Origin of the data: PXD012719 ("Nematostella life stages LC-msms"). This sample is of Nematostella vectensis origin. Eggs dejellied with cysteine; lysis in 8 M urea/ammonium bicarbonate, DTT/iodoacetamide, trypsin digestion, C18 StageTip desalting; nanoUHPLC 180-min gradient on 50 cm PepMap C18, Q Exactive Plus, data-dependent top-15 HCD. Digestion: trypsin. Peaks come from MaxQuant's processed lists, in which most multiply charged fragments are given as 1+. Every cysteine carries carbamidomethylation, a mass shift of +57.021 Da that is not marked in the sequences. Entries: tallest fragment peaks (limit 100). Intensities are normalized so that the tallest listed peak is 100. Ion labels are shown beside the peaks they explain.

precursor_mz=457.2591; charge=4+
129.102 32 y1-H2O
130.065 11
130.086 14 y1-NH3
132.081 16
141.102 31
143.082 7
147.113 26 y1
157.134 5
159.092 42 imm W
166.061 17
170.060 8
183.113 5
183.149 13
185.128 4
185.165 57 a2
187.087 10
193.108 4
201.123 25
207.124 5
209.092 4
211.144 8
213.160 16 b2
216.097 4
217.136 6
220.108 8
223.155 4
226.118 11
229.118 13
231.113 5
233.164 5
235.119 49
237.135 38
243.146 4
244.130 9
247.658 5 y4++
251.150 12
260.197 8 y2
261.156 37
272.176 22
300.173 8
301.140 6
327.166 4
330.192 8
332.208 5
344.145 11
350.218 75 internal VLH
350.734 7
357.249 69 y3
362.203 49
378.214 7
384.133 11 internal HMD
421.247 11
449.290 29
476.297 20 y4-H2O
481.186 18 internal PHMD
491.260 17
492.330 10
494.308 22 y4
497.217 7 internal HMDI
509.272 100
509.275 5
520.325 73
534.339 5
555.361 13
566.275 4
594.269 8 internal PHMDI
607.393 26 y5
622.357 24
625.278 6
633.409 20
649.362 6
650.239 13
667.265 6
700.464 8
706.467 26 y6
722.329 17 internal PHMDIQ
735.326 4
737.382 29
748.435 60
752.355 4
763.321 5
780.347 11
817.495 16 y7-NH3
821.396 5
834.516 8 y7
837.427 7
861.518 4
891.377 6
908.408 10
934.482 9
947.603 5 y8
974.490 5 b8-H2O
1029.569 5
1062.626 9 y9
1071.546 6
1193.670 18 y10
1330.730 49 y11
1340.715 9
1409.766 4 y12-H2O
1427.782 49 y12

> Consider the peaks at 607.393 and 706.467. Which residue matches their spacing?
The gap is 99.074, which matches valine (V), residue mass 99.068.

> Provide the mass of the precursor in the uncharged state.
1825.007 Da, which is the difference m/z − 1.00728 multiplied by 4.

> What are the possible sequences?
VLWPHMDIQVLHPLK, probability 0.99